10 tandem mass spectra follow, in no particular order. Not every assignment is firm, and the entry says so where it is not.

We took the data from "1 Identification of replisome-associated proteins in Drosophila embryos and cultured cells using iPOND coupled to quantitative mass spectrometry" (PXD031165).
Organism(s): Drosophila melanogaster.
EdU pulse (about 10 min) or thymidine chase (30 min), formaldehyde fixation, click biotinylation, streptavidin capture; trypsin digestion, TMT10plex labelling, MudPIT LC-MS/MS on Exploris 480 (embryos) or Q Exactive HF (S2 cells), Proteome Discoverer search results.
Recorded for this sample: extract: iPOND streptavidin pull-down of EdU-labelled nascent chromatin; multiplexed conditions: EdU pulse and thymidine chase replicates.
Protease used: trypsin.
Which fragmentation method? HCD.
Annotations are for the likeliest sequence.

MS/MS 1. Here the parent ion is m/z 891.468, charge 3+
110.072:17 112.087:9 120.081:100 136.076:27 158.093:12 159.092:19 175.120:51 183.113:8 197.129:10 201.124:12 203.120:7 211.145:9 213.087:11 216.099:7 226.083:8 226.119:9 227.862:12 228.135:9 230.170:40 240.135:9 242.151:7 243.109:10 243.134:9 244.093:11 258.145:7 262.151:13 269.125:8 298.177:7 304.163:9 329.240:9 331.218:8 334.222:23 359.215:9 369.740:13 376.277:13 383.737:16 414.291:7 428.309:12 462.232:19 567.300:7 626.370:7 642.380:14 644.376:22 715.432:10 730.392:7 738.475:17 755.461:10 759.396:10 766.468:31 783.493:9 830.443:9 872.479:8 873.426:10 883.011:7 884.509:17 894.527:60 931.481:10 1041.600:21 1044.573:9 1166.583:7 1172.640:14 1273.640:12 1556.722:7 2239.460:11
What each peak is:
175.120  y1 +R
304.163  y2 +E
644.376  y5 +QVL
759.396  y6 +D
830.443  y7 +A
931.481  y8 +T
1044.573  y9 +L
1273.640  y11 +ND
329.240  b1 +(tmt)-V
428.309  b2 +V
766.468  b6
894.527  b7 +Q
1041.600  b8 +F
1172.640  b9 +M
158.093  y1-NH3
626.370  y5-H2O
738.475  a6
216.099  DQ-CO internal
228.135  VQ internal
243.109  QN internal
243.134  LE internal
244.093  DQ internal
112.087  immonium R-NH3
120.081  immonium F
230.170  tag ion
Possible identities:
1) (tmt)-VVGD(-h2o)LAQFMVQNDLTADQVLER [strong, 85%]
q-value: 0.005

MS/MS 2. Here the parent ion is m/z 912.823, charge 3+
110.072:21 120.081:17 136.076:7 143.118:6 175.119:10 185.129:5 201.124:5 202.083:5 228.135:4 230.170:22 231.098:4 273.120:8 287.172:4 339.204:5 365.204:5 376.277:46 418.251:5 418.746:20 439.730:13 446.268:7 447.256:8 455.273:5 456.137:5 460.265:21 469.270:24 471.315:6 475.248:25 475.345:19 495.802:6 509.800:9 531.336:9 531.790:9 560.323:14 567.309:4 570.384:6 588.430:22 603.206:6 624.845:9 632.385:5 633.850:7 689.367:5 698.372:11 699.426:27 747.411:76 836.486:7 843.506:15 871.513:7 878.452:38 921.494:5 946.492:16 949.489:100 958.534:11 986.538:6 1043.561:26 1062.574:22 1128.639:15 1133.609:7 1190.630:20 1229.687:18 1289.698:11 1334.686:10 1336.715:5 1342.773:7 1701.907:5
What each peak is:
376.277  y1 +K(tmt)
475.345  y2 +V
588.430  y3 +L
871.513  y6 +D(-h2o)AD
986.538  y7 +D
1043.561  y8 +G
1190.630  y9 +F
1289.698  y10 +V
418.251  b2 +(tmt)-ST
531.336  b3 +L
632.385  b4 +T
747.411  b5 +D
878.452  b6 +M
949.489  b7 +A
1062.574  b8 +I
1133.609  b9 +A
1334.686  b12 +SGG
921.494  y17-NH3^2
185.129  AI internal
202.083  SGG internal
228.135  GGI internal
273.120  ASGG internal
120.081  immonium F
230.170  tag ion
Possible identities:
1) (tmt)-STLTDMAIASGGIVFGDD(-h2o)ADLVK(tmt) [weak, 45%]
2) (tmt)-STLTDMAIASGGIVFGDDAD(-h2o)LVK(tmt) [very weak, 35%]

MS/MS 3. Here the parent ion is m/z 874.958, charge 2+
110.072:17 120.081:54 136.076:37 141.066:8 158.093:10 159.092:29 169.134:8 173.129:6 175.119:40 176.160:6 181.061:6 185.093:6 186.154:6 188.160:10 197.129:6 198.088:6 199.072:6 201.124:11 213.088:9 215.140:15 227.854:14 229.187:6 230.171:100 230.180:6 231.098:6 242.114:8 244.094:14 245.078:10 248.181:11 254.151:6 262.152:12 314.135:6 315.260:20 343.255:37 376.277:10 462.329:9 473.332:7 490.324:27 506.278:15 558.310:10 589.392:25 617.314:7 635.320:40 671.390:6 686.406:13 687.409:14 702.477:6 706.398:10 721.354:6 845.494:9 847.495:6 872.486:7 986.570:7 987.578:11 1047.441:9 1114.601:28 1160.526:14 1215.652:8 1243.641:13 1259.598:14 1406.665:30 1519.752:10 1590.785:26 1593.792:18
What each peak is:
175.119  y1 +R
262.152  y2 +S
506.278  y4 +ML
635.320  y5 +E
1047.441  y9
1160.526  y10 +L
1259.598  y11 +V
1406.665  y12 +F
343.255  b1 +(tmt)-L
490.324  b2 +F
589.392  b3 +V
702.477  b4 +L
1114.601  b8
1243.641  b9 +E
158.093  y1-NH3
617.314  y5-H2O
315.260  a1
462.329  a2
1215.652  a9
173.129  LS-CO internal
201.124  LS internal
245.078  DE internal
120.081  immonium F
230.171  tag ion
Possible identities:
1) (tmt)-LFVLD(-h2o)EADEMLSR [weak, 40%]
2) (tmt)-LFVLDEAD(-h2o)EMLSR [weak, 40%]

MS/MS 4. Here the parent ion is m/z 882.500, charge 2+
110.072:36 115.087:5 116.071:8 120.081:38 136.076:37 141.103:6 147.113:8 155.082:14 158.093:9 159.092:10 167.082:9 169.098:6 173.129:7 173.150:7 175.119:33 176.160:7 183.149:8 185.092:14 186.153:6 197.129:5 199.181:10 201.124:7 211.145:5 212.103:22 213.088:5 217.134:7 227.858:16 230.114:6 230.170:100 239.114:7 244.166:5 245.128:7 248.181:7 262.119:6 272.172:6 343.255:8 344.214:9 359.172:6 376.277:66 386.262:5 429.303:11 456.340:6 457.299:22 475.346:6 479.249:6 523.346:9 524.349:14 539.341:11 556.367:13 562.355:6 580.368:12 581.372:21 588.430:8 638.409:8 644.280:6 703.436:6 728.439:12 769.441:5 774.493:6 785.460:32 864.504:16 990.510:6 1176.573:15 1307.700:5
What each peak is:
376.277  y1 +K(tmt)
475.346  y2 +V
588.430  y3 +L
774.493  y5 +AD
1307.700  y10
344.214  b2 +(tmt)-GG
457.299  b3 +I
556.367  b4 +V
703.436  b5 +F
990.510  b8 +GDD
1176.573  b10 +AD
429.303  a3
120.081  immonium F
230.170  tag ion
Possible identities:
1) (tmt)-GGIVFGDDADLVK(tmt) [very strong, 99%]
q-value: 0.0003

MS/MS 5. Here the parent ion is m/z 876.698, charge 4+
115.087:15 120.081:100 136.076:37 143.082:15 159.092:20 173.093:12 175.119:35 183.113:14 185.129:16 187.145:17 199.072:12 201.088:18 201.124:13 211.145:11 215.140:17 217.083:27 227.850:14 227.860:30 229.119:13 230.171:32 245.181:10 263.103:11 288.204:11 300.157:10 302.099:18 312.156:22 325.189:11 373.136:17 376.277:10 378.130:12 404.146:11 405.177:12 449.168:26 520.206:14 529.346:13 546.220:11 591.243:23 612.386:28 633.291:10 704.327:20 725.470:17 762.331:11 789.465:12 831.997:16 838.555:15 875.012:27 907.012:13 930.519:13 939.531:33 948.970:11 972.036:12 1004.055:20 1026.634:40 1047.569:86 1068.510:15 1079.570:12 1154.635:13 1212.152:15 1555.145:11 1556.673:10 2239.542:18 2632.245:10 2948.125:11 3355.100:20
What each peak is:
175.119  y1 +R
288.204  y2 +L
529.346  y4 +QL
789.465  y6 +IM(ox)
907.012  y13^2
1079.570  y16^2 +SEE
143.082  b2 +AA
405.177  b4 +FD
520.206  b5 +D
591.243  b6 +A
704.327  b7 +I
612.386  y5-CH4SO
725.470  y6-CH4SO
838.555  y7-CH4SO
1026.634  y9-CH4SO
875.012  y13-CH4SO^2
1047.569  y16-CH4SO^2
115.087  a2
300.157  DAI internal
302.099  DDA internal
378.130  FDD internal
449.168  AFDD internal
120.081  immonium F
136.076  immonium Y
230.171  tag ion
Possible identities:
1) AAFDDAIAELDTLSEESYK(tmt)DSTLIM(ox)QLLR [strong, 90%]
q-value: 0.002

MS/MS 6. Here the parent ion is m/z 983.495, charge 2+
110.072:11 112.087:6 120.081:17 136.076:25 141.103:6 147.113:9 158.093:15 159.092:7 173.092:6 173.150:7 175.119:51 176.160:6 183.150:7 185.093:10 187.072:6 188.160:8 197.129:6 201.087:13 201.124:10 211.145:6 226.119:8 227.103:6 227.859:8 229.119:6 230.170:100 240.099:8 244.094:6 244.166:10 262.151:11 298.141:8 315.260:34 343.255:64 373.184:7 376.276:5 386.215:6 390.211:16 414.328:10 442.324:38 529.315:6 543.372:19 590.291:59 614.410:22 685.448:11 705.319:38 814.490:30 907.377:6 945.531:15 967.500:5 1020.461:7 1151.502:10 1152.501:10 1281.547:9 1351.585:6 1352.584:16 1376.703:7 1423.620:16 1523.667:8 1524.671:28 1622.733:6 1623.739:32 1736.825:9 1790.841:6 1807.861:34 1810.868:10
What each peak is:
175.119  y1 +R
262.151  y2 +S
390.211  y3 +Q
590.291  y5 +AE
705.319  y6 +D
907.377  y8 +SD
1020.461  y9 +L
1151.502  y10 +M
1351.585  y12 +AE
1523.667  y14 +TA
1622.733  y15 +V
343.255  b1 +(tmt)-L
442.324  b2 +V
543.372  b3 +T
614.410  b4 +A
685.448  b5 +A
814.490  b6 +E
945.531  b7 +M
158.093  y1-NH3
373.184  y3-NH3
315.260  a1
414.328  a2
173.092  TA internal
187.072  DA internal
201.087  AE internal
201.124  VT internal
112.087  immonium R-NH3
230.170  tag ion
1152.501  y10 M+1
1352.584  y12 M+1
1524.671  y14 M+1
1623.739  y15 M+1
Possible identities:
1) (tmt)-LVTAAEMLSDDAEQSR with an M+1 precursor [very strong, 99%]
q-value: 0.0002

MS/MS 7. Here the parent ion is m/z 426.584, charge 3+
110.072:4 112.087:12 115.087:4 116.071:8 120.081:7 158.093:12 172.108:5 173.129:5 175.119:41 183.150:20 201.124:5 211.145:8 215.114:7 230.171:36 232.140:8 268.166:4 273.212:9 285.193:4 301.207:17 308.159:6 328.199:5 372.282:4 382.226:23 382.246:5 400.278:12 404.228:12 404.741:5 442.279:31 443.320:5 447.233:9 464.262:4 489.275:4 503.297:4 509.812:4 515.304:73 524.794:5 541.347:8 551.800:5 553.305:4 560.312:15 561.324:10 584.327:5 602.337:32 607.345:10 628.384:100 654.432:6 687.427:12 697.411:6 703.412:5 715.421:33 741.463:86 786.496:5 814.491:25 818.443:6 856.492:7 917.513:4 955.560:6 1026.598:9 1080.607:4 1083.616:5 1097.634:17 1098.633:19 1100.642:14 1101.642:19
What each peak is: -
Possible identities: unknown

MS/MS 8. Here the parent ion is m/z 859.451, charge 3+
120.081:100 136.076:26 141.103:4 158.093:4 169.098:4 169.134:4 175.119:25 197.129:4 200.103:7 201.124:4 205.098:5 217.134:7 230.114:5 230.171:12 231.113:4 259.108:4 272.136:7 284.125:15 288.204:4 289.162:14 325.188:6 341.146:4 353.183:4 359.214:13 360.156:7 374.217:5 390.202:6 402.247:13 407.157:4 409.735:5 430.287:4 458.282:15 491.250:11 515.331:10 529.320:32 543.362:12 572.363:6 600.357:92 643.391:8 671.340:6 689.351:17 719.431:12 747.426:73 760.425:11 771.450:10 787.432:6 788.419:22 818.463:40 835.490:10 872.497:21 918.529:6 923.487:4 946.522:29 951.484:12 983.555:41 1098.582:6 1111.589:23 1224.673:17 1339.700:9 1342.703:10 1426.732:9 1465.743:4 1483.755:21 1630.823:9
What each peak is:
175.119  y1 +R
289.162  y2 +N
402.247  y3 +L
515.331  y4 +L
643.391  y5 +Q
771.450  y6 +Q
872.497  y7 +T
1111.589  y10 +D(-h2o)AA
1224.673  y11 +L
1339.700  y12 +D
1426.732  y13 +S
1483.755  y14 +G
1630.823  y15 +F
359.214  b1 +(tmt)-E
458.282  b2 +V
529.320  b3 +A
600.357  b4 +A
747.426  b5 +F
818.463  b6 +A
946.522  b7 +Q
158.093  y1-NH3
272.136  y2-NH3
430.287  a2
572.363  a4
719.431  a5
918.529  a7
200.103  AQ internal
205.098  FG internal
230.114  TQ internal
341.146  D(-h2o)AAT internal
353.183  LD(-h2o)AA internal
407.157  FGSD internal
120.081  immonium F
230.171  tag ion
Possible identities:
1) (tmt)-EVAAFAQFGSDLD(-h2o)AATQQLLNR [strong, 85%]
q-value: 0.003

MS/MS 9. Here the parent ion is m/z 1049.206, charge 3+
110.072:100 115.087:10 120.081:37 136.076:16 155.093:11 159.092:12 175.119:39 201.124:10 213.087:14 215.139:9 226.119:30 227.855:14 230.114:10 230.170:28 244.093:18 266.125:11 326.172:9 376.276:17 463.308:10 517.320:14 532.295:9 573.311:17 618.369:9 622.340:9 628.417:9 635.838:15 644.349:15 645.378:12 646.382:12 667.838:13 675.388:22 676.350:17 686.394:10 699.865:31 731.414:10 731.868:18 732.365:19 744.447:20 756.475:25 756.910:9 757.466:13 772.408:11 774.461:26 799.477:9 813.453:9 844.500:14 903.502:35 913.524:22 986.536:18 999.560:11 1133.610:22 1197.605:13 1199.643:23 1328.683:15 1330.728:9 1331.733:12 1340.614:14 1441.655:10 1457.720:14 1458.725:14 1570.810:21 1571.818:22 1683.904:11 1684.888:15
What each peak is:
175.119  y1 +R
628.417  y6
756.475  y7 +Q
999.560  y10 +AGD
1199.643  y12 +AQ(deam)
1328.683  y13 +E
1457.720  y14 +E
1570.810  y15 +L
1683.904  y16 +I
517.320  b3 +(tmt)-STV
618.369  b4 +T
675.388  b5 +G
774.461  b6 +V
903.502  b7 +E
1197.605  b9 +M(ox)F
667.838  b10^2 +H
731.868  b11^2 +Q
986.536  b8-CH4SO
1133.610  b9-CH4SO
201.124  TV internal
244.093  DQ internal
266.125  HQ internal
110.072  immonium H
120.081  immonium F
230.170  tag ion
732.365  b11^2 M+1
1458.725  y14 M+1
1571.818  y15 M+1
Possible identities:
1) (tmt)-STVTGVEM(ox)FHQILEEAQ(deam)AGDQLGALVR [strong, 95%]
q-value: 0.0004

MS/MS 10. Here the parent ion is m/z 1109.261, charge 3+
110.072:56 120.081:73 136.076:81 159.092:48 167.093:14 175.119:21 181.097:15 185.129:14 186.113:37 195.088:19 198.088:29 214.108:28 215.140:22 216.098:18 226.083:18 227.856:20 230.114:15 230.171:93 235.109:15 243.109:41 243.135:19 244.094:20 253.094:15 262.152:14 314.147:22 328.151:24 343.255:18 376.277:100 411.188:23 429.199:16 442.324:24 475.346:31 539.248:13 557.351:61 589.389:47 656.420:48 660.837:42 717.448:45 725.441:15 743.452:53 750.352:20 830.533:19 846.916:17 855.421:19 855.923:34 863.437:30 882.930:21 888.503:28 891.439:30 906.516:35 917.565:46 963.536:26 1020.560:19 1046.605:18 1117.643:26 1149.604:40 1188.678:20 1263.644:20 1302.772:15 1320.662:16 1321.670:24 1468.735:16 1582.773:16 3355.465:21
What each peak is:
376.277  y1 +K(tmt)
475.346  y2 +V
589.389  y3 +N
717.448  y4 +Q
830.533  y5 +L
917.565  y6 +S
1046.605  y7 +E
1117.643  y8 +A
1188.678  y9 +A
343.255  b1 +(tmt)-L
442.324  b2 +V
557.351  b3 +D
656.420  b4 +V
743.452  b5 +S
906.516  b6 +Y
963.536  b7 +G
1020.560  b8 +G
1149.604  b9 +E
1263.644  b10 +N
1320.662  b11 +G
725.441  b5-H2O
888.503  b6-H2O
185.129  AI internal
215.140  IE-CO internal
216.098  EN-CO internal
226.083  EN-H2O internal
243.109  NQ internal
243.135  IE internal
244.094  EN internal
314.147  NQA internal
120.081  immonium F
136.076  immonium Y
230.171  tag ion
1321.670  b11 M+1
Possible identities:
1) (tmt)-LVDVSYGGENGFNQAIELAAESLQNVK(tmt) with an M+2 precursor [strong, 90%]
2) (tmt)-LVDVSYGGENGFN(deam)QAIELAAESLQNVK(tmt) with an M+1 precursor [very weak, 10%]
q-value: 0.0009